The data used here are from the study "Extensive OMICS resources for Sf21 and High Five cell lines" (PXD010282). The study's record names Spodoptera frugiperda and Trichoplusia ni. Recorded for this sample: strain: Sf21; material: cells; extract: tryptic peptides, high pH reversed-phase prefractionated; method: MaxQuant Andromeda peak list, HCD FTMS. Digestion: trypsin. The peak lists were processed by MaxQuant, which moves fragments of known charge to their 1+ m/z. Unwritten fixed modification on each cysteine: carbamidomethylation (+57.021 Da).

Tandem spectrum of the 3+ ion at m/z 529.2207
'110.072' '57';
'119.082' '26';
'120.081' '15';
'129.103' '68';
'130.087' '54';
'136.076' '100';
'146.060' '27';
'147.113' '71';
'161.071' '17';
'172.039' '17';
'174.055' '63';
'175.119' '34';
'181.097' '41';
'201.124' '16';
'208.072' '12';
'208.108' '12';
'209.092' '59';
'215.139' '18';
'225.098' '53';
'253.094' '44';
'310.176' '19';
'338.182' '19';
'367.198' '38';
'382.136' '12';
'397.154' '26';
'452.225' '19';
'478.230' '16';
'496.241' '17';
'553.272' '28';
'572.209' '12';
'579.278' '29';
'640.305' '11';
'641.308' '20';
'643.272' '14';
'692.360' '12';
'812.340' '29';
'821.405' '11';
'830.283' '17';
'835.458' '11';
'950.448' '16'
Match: TW[Dioxidation]DHEELM[Oxidation]EGYK 85%; alternatively something else 15%
PTMs: dioxidation on W2 and oxidation on M8; Molecular formula: C68H96N16O26S; Calculated monoisotopic mass: 1584.6402 Da; Precursor error: +0.0 ppm; Explained intensity: 48%; Bonds covered: 7 of 11; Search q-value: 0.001; Measured neutral mass: 1584.640 Da
Peaks accounted for:
'110.072' '57' [H immonium];
'119.082' '26' [?];
'120.081' '15' [?];
'129.103' '68' [y1-H2O];
'130.087' '54' [y1-NH3];
'136.076' '100' [Y immonium];
'146.060' '27' [?];
'147.113' '71' [y1];
'161.071' '17' [?];
'172.039' '17' [?];
'174.055' '63' [?];
'175.119' '34' [?];
'181.097' '41' [?];
'201.124' '16' [?];
'208.072' '12' [?];
'208.108' '12' [?];
'209.092' '59' [?];
'215.139' '18' [?];
'225.098' '53' [?];
'253.094' '44' [?];
'310.176' '19' [y2];
'338.182' '19' [?];
'367.198' '38' [y3];
'382.136' '12' [DHE internal];
'397.154' '26' [?];
'452.225' '19' [?];
'478.230' '16' [y4-H2O];
'496.241' '17' [y4];
'553.272' '28' [?];
'572.209' '12' [b4];
'579.278' '29' [y5-CH4SO];
'640.305' '11' [?];
'641.308' '20' [?];
'643.272' '14' [y5];
'692.360' '12' [y6-CH4SO];
'812.340' '29' [?];
'821.405' '11' [y7-CH4SO];
'830.283' '17' [b6];
'835.458' '11' [?];
'950.448' '16' [y8-CH4SO]